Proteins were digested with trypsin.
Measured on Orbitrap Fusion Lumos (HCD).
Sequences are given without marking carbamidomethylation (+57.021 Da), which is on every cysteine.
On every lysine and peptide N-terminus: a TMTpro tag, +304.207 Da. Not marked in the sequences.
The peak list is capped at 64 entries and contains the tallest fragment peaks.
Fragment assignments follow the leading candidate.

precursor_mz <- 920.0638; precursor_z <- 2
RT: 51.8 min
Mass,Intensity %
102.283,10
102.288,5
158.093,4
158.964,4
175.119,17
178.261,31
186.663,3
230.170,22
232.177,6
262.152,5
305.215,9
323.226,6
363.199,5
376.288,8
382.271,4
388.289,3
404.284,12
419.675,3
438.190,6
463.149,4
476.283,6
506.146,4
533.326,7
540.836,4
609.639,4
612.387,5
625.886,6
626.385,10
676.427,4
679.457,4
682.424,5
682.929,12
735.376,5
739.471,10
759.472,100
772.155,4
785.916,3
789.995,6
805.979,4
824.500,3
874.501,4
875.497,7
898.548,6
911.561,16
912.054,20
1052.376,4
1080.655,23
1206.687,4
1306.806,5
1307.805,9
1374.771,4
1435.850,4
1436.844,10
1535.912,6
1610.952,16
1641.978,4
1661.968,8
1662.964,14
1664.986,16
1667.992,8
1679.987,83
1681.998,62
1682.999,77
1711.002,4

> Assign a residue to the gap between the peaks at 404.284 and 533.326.
The gap is 129.042, which matches glutamate (E), residue mass 129.043.

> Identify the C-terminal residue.
Arginine, i.e. R.

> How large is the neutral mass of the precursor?
Multiplying (m/z − 1.00728) by 2 gives a neutral mass of 1838.113 Da.

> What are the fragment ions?
175.119  y1
262.152  y2
363.199  y3
476.283  y4
759.472  y7
874.501  y8
1306.806  y9
1435.850  y10
404.284  b1
533.326  b2
1080.655  b4
625.886  b6^2
682.424  b7^2
158.093  y1-NH3
824.500  b10-NH3^2
376.288  a1
305.215  intact tag
626.385  b6^2 M+1

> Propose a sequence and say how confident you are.
VEKDGLILTSR
Probability: 0.99
Other possibilities: none in contention

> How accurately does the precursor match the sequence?
The mass error is +0.4 ppm, as the calculated m/z is 920.0634.

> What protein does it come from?
Parkinson disease protein 7 homolog (Park7, Q99LX0), residues 146 to 156.